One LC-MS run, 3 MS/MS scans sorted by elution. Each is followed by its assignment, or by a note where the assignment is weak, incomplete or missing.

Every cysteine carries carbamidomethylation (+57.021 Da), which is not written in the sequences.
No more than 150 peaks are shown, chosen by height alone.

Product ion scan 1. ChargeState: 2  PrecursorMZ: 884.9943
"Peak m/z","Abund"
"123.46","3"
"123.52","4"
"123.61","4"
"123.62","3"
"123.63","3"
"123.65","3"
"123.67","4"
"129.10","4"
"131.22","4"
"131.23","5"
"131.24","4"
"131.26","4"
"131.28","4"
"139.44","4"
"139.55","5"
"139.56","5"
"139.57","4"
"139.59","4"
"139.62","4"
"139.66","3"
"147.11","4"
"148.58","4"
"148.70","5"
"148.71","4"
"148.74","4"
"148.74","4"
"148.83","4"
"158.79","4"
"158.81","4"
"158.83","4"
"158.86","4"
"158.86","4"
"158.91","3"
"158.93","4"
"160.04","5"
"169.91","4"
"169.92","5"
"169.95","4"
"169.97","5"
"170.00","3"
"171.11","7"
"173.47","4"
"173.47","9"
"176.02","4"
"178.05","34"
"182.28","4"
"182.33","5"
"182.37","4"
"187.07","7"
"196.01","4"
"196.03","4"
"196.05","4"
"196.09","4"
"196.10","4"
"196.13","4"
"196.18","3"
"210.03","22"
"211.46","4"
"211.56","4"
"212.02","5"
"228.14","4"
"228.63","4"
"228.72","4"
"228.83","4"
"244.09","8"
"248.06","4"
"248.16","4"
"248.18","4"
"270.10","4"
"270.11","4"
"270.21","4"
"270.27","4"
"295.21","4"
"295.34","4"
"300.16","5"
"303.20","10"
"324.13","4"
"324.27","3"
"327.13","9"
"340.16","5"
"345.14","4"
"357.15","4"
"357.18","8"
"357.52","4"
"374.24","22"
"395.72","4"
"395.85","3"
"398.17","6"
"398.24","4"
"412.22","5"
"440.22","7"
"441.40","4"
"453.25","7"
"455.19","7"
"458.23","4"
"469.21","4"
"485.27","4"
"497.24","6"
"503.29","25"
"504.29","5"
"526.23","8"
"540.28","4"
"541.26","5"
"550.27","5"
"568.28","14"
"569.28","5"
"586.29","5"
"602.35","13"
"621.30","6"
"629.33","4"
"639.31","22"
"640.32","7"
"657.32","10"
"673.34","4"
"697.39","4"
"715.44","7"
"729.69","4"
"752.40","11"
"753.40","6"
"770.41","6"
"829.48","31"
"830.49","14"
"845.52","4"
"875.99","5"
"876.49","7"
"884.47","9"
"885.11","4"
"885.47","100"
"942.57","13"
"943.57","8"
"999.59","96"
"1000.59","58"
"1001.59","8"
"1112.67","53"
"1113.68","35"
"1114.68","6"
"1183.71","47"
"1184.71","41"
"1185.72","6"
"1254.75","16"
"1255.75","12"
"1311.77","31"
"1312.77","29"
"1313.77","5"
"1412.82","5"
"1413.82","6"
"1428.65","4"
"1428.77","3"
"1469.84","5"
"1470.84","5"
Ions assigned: 147.11 [y1 +K], 303.20 [y3 +GV], 374.24 [y4 +A], 503.29 [y5 +E], 602.35 [y6 +V], 715.44 [y7 +L], 829.48 [y8 +N], 942.57 [y9 +I], 999.59 [y10 +G], 1112.67 [y11 +L], 1183.71 [y12 +A], 1254.75 [y13 +A], 1311.77 [y14 +G], 1412.82 [y15 +T], 1469.84 [y16 +G], 171.11 [b2 +LG], 300.16 [b3 +E], 357.18 [b4 +G], 458.23 [b5 +T], 586.29 [b7 +GA], 657.32 [b8 +A], 770.41 [b9 +L], 129.10 [y1-H2O], 485.27 [y5-H2O], 440.22 [b5-H2O], 497.24 [b6-H2O], 568.28 [b7-H2O], 639.31 [b8-H2O], 752.40 [b9-H2O], 629.33 [a8], 875.99 [precursor-H2O++], 187.07 [int GE], 228.14 [int IN], 244.09 [int GEG], 345.14 [int GEGT], 398.24 [int LGIN], 504.29 [y5 isotope], 569.28 [b7-H2O isotope], 640.32 [b8-H2O isotope], 753.40 [b9-H2O isotope], 830.49 [y8 isotope], 876.49 [precursor-H2O++ isotope], 943.57 [y9 isotope], 1000.59 [y10 isotope], 1001.59 [y10 2nd isotope], 1113.68 [y11 isotope], 1114.68 [y11 2nd isotope], 1184.71 [y12 isotope], 1185.72 [y12 2nd isotope], 1255.75 [y13 isotope], 1312.77 [y14 isotope], 1313.77 [y14 2nd isotope], 1413.82 [y15 isotope], 1470.84 [y16 isotope]
Best hit: LGEGTGAALGINLVEAGVK (confidence 99%)
Formula: C77H133N21O26; Backbone bonds with an ion: 16 of 18; Taxon: Kuenenia stuttgartiensis

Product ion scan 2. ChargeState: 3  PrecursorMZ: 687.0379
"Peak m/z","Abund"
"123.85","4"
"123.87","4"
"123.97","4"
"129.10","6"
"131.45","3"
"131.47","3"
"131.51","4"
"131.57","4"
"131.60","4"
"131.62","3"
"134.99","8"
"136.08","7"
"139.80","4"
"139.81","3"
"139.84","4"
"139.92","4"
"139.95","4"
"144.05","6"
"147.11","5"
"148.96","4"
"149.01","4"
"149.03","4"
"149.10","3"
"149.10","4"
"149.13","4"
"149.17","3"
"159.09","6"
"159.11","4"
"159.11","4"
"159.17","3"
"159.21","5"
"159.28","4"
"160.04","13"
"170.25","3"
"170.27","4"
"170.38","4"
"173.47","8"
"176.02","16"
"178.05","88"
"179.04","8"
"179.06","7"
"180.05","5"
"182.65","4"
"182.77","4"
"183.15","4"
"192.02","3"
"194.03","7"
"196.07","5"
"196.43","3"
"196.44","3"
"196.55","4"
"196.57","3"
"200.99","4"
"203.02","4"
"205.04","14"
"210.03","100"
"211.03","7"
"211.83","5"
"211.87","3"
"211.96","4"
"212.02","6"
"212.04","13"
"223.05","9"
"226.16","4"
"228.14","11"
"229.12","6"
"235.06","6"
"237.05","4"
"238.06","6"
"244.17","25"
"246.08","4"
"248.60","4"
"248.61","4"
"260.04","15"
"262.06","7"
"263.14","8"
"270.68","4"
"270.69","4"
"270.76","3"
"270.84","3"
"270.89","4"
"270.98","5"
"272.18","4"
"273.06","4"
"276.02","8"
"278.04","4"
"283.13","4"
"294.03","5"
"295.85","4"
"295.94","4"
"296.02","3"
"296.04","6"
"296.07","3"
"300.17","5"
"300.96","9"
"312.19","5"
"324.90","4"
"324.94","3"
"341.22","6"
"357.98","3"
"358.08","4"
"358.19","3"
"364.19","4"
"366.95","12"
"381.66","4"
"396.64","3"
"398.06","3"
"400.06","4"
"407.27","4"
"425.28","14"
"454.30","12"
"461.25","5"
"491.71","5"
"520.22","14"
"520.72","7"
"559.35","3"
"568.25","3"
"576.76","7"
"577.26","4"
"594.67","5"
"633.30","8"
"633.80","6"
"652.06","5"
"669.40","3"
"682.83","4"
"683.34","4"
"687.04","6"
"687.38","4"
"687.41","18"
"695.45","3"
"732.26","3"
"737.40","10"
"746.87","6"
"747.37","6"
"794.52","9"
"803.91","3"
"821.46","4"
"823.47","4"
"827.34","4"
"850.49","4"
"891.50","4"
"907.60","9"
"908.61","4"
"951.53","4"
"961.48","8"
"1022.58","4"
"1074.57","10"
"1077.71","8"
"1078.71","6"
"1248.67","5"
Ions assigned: 147.11 [y1 +K], 244.17 [y2 +P], 454.30 [y4 +PL], 695.45 [y6 +QL], 794.52 [y7 +V], 907.60 [y8 +L], 1077.71 [y10 +GI], 891.50 [y16++], 594.67 [y16+++], 732.26 [b6], 491.71 [b8++ +IH], 520.22 [b9++ +G], 576.76 [b10++ +I], 633.30 [b11++ +L], 682.83 [b12++ +V], 746.87 [b13++ +Q], 129.10 [y1-H2O], 226.16 [y2-H2O], 827.34 [b7-H2O], 568.25 [b10-NH3++], 687.04 [precursor+++], 136.08 [immonium Y], 520.72 [b9++ isotope], 577.26 [b10++ isotope], 633.80 [b11++ isotope], 683.34 [b12++ isotope], 687.38 [precursor+++ isotope], 747.37 [b13++ isotope], 908.61 [y8 isotope], 1078.71 [y10 isotope]
Best hit: YNHDDSIHGILVQLPLPK (confidence 99%)
Formula: C94H147N25O27; Backbone bonds with an ion: 11 of 17; Taxon: Kuenenia stuttgartiensis

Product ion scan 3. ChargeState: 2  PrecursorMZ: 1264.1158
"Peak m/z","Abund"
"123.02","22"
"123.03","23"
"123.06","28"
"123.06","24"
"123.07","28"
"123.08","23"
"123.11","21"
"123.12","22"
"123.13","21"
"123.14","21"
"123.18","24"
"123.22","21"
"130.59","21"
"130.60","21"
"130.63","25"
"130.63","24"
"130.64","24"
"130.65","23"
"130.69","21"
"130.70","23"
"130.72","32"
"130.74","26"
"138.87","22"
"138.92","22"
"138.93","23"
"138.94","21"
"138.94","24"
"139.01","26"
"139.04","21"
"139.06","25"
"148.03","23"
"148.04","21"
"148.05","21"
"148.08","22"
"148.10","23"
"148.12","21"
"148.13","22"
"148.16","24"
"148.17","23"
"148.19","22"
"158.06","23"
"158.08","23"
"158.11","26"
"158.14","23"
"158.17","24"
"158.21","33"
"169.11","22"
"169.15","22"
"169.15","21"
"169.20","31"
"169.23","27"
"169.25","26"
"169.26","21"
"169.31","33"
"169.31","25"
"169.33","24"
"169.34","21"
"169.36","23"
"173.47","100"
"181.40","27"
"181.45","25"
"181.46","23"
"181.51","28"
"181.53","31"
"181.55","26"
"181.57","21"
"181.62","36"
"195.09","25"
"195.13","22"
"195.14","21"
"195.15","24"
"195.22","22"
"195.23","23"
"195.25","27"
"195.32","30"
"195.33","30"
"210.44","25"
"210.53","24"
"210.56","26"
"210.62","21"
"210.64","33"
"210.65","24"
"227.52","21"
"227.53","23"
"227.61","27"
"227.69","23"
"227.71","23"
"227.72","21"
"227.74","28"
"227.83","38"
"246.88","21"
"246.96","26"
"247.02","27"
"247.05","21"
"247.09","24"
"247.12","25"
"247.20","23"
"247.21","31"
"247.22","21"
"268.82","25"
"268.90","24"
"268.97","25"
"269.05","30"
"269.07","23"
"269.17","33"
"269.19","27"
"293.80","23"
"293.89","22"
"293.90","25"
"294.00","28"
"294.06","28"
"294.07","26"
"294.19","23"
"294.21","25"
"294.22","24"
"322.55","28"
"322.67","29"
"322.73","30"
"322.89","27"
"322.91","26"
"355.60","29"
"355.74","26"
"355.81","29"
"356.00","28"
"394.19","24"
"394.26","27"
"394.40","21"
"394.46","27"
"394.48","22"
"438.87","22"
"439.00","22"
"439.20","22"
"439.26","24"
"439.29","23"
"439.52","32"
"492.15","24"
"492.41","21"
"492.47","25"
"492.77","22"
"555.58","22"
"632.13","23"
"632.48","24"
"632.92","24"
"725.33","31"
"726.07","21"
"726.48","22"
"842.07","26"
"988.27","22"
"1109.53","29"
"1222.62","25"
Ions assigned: 725.33 [y6], 1109.53 [y10], 1222.62 [y11 +L]
Best hit: TSDIAGDGTTTATILAEAIFNEGMK (confidence 60%)

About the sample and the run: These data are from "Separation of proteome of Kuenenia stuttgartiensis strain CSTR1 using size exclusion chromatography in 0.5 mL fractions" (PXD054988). The sample was prepared from Candidatus Kuenenia stuttgartensis. Experimental condition: run type: fraction series; strain: CSTR1; material: cell extract; extract: size exclusion fraction F17 (0.5 mL); fraction: F17. The digest was prepared with trypsin. Acquisition: HCD on Orbitrap Fusion.